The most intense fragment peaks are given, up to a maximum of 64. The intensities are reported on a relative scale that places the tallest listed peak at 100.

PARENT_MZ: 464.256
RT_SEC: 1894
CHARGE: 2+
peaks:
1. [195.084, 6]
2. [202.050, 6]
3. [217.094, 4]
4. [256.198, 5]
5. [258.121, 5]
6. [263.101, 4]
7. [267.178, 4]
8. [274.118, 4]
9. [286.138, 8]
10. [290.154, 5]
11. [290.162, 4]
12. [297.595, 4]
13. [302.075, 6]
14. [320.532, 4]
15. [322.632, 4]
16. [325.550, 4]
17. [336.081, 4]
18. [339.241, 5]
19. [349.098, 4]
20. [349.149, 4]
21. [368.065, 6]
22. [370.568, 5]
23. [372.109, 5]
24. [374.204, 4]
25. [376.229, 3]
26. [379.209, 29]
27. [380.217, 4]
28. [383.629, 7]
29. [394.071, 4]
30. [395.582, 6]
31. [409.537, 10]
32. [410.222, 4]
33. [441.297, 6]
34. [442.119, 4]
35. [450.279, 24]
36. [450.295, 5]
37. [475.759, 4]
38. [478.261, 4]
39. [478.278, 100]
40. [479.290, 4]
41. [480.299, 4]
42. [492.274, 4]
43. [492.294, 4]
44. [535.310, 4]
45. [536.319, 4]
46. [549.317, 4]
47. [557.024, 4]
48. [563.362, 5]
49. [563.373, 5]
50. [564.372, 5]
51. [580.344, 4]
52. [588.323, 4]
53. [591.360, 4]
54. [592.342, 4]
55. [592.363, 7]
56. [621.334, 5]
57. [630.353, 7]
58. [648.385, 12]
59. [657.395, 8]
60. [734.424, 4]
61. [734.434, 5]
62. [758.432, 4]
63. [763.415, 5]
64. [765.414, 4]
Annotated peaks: b2 = 195.08; b4 = 379.21; b5 = 478.28; b6 = 591.36; b7 = 648.39; y2-NH3 = 263.10; b3-H2O = 290.16; a5 = 450.28
What it could be: {"HGIAVIGNF": "95%"}
Modifications: none
Monoisotopic mass: 926.4974 Da
Share of listed intensity explained: 41%
Backbone bonds with an ion: 5 of 8
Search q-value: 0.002
Measured neutral mass: 926.497 Da

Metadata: Sample origin: Mus musculus. No protease step here; the peptides were measured undigested. Instrument: timsTOF HT.